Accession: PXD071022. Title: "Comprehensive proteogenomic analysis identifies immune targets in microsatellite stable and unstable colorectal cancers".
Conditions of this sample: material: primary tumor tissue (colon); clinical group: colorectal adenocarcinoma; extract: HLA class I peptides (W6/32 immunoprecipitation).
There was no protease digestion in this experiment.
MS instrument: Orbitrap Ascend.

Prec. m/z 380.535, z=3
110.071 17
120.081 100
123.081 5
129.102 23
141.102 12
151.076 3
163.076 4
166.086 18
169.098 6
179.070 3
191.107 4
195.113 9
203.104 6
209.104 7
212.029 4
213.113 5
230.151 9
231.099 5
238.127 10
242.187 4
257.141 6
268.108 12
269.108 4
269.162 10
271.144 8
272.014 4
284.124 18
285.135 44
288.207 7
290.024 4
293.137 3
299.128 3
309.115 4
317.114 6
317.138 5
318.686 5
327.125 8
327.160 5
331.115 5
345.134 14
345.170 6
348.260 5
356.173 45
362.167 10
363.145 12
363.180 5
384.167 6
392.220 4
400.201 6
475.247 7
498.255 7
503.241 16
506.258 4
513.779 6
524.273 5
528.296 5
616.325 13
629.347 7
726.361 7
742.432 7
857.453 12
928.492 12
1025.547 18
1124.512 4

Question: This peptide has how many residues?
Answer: The peptide has 9 residues.

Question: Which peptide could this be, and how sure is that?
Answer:
* FHAFLKTEF (very strong, 98%)

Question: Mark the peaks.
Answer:
166.086  y1+
524.273  y4+
285.135  b2+
356.173  b3+
503.241  b4+
616.325  b5+
506.258  y4-H2O+
257.141  a2+
475.247  a4+
203.104  internal-TE-CO
209.104  internal-HA
230.151  internal-KT
231.099  internal-TE
242.187  internal-LK
110.071  imm. H
120.081  imm. F